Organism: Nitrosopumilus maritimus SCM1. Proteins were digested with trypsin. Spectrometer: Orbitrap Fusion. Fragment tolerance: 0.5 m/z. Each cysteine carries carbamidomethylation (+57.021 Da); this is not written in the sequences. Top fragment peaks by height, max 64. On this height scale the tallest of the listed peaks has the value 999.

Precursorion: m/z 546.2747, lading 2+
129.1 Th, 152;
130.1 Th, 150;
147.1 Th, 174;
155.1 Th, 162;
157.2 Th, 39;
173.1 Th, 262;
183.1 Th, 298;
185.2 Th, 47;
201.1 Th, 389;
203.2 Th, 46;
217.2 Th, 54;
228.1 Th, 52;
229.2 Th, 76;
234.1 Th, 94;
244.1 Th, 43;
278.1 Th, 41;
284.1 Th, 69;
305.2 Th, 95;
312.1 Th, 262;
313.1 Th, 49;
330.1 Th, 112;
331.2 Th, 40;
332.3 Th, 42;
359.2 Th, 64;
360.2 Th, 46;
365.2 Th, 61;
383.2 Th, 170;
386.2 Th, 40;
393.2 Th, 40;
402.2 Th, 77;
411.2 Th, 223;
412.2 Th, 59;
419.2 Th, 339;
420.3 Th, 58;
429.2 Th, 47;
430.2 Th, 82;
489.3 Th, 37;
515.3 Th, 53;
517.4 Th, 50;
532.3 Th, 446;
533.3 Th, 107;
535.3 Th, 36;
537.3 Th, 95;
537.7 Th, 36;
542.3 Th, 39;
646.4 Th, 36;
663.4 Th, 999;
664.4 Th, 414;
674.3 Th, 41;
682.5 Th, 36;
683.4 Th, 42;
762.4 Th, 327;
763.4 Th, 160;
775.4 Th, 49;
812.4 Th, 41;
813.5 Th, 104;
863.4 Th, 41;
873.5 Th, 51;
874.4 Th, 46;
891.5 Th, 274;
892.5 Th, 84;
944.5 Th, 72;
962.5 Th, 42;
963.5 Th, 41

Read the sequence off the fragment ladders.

Precursor m/z 546.2747, charge 2+, neutral mass 1090.535 Da.

y ions read from the C-terminal end; the starting point is water plus a proton (19.018):
y1 147.1: +128.1 = K/Q
y2 234.1: +87.0 = S
y3 305.2: +71.1 = A
y4 419.2: +114.0 = N
y5 532.3: +113.1 = L/I
y6 663.4: +131.1 = M
y7 762.4: +99.0 = V
y8 891.5: +129.1 = E
y9 962.5: +71.0 = A
Mass difference, last y ion to MH+: 129.0 = E

b ions read from the N-terminal end; the starting point is a proton (1.007):
b2 201.1: +200.1 = maybe A + E, or L/I + S, or T + V; order not shown
b3 330.1: +129.0 = E
b4 429.2: +99.1 = V

Spectrum assigned to EAEVMINASK (calc. 1090.533 Da). Caveat: nothing in these steps tells L from I or K from Q.

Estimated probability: 99%
Fragment ions: {"y1": 147.1, "y2": 234.1, "y3": 305.2, "y4": 419.2, "y5": 532.3, "y6": 663.4, "y6²⁺": 332.3, "y7": 762.4, "y8": 891.5, "y9": 962.5, "b2": 201.1, "b3": 330.1, "b4": 429.2, "y1-H2O": 129.1, "y2-NH3": 217.2, "y4-NH3": 402.2, "y5-NH3": 515.3, "y6-NH3": 646.4, "y8-H2O": 873.5, "y9-H2O": 944.5, "b2-H2O": 183.1, "b3-H2O": 312.1, "b4-H2O": 411.2, "b5-H2O": 542.3, "a2": 173.1, "prec-H2O²⁺": 537.3, "y4 M+1": 420.3, "y5 M+1": 533.3, "y6 M+1": 664.4, "y7 M+1": 763.4, "y8 M+1": 892.5}